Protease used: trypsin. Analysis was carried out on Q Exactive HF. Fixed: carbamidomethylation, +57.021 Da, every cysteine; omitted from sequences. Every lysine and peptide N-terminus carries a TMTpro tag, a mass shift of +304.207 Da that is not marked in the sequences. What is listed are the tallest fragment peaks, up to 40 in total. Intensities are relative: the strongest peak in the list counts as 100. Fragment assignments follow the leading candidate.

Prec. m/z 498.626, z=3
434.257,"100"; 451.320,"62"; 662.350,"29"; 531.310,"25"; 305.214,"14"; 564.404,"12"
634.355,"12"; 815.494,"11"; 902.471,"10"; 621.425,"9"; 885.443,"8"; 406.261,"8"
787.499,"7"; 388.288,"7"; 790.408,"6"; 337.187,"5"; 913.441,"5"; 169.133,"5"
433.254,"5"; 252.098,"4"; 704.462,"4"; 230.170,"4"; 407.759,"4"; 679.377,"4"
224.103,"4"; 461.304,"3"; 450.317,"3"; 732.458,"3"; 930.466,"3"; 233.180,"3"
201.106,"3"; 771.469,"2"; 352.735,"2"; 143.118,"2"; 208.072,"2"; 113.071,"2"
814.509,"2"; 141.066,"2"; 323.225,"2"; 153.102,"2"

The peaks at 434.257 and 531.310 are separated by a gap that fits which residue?
The separation is 97.053, consistent with proline (P) at residue mass 97.053.

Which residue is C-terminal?
K (lysine).

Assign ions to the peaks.
113.071 internal T[Dehydrated]G-CO, 141.066 internal T[Dehydrated]G, 305.214 whole tag, 352.735 y4 2+, 406.261 a1, 407.759 y5-H2O 2+, 434.257 b1, 451.320 y1, 531.310 b2, 564.404 y2, 621.425 y3, 634.355 a3, 662.350 b3, 704.462 y4, 790.408 b4, 814.509 y5-H2O, 815.494 y5-NH3, 902.471 a6, 913.441 b6-NH3, 930.466 b6

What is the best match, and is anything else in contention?
EPMQT[Dehydrated]GIK
Assignment confidence: 90%
Alternative assignments: none found

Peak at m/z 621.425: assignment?
You are looking at y3 at m/z 621.425, which corresponds to the last 3 residues (GIK), charge 1+.

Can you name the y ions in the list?
y1, y2, y3 and y4.

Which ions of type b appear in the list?
b1, b2, b3, b4 and b6.

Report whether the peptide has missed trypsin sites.
Zero missed sites.